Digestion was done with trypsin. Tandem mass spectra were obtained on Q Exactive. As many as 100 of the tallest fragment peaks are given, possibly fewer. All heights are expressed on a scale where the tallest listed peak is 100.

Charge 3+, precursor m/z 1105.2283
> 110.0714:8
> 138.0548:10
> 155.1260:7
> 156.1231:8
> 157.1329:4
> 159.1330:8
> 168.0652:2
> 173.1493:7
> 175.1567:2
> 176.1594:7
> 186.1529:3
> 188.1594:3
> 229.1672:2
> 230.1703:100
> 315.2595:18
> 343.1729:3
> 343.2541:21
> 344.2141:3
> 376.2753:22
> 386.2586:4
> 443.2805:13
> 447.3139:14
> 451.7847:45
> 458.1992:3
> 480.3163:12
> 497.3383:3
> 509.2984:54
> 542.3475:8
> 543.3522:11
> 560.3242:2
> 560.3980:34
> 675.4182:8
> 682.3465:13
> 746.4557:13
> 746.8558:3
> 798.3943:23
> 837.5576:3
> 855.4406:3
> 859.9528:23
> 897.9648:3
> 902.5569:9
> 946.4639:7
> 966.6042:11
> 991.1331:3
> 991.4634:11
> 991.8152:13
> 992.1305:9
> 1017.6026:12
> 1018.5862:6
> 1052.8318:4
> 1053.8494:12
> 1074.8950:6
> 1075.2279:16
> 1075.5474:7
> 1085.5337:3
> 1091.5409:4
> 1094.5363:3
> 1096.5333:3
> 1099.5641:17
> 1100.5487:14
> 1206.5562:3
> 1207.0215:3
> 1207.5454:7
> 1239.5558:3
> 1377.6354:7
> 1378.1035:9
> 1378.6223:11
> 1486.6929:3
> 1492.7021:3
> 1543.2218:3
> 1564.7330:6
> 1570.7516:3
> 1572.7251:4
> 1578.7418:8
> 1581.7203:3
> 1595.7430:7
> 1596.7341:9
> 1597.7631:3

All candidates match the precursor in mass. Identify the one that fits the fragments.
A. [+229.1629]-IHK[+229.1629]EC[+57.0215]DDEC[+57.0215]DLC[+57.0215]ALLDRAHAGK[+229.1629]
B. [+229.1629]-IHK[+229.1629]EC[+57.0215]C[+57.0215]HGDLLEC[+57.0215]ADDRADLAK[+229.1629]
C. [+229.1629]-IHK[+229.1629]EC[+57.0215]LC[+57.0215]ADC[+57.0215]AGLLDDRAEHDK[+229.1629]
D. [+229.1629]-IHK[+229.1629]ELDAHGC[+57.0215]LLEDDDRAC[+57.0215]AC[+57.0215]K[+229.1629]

Choice B ([+229.1629]-IHK[+229.1629]EC[+57.0215]C[+57.0215]HGDLLEC[+57.0215]ADDRADLAK[+229.1629]).

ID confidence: 0.99
Fragment matches: intact tag 230.1703 | y7^2 509.2984 | y6^2 451.7847 | y3 560.3980 | b9^2 798.3943 | y13^2 859.9528 | y1 376.2753 | b1 343.2541 | a1 315.2595 | parent-17^3 1099.5641 | y2 447.3139 | y5 746.4557 | y10^2 682.3465 | y7 1017.6026 | b2 480.3163 | b4 966.6042 | y6 902.5569 | imm H 110.0714 | y4 675.4182 | b9-17 1578.7418 | b19^2 1377.6354 | b14^2 1091.5409 | y11 1492.7021 | b3 837.5576 | internal ADDR 458.1992 | y17-18^2 1085.5337 | y17^2 1094.5363 | b16^2 1206.5562 | y11^2 746.8558 | internal DRA 343.1729